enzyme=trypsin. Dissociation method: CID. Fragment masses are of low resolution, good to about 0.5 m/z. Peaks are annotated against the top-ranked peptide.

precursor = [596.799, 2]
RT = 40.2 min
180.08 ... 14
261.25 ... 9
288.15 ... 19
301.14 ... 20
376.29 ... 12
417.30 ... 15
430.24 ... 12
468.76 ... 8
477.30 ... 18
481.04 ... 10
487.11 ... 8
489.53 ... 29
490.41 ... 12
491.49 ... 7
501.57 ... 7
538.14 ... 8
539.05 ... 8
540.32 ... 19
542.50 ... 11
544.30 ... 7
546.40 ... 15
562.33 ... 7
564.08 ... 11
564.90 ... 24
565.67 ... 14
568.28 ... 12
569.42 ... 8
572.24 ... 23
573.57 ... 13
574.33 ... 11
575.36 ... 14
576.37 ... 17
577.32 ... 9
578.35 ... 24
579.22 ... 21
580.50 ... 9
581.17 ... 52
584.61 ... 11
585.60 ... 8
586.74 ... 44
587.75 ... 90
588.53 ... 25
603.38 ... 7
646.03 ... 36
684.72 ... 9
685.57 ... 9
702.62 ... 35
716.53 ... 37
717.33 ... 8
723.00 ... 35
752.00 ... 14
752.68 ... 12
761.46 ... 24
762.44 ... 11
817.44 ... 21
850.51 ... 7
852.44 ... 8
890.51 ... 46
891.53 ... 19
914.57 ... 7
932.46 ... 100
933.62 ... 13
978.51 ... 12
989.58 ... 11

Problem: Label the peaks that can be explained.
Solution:
- y2 +LR, 288.15
- y3 +E, 417.30
- y4 +E, 546.40
- y5 +G, 603.38
- y6 +I, 716.53
- y7 +T, 817.44
- y8 +D, 932.46
- y9²⁺ +M(ox), 540.32
- b2 +IM(ox), 261.25
- b3 +D, 376.29
- b4 +T, 477.30
- y8-H2O, 914.57
- b5-H2O, 572.24
- a5, 562.33
- p-H2O²⁺, 587.75
- y8 isotope, 933.62

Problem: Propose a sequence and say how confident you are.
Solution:
  IM(ox)DTIGEELR, high, 99%

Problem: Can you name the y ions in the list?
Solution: y2, y3, y4, y5, y6, y7, y8 and y9.

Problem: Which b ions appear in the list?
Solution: b2, b3 and b4.

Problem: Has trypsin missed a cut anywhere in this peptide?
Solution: No site was missed.

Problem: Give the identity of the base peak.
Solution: That's y8 at m/z 932.46, in other words the last 8 residues (DTIGEELR), charge 1+.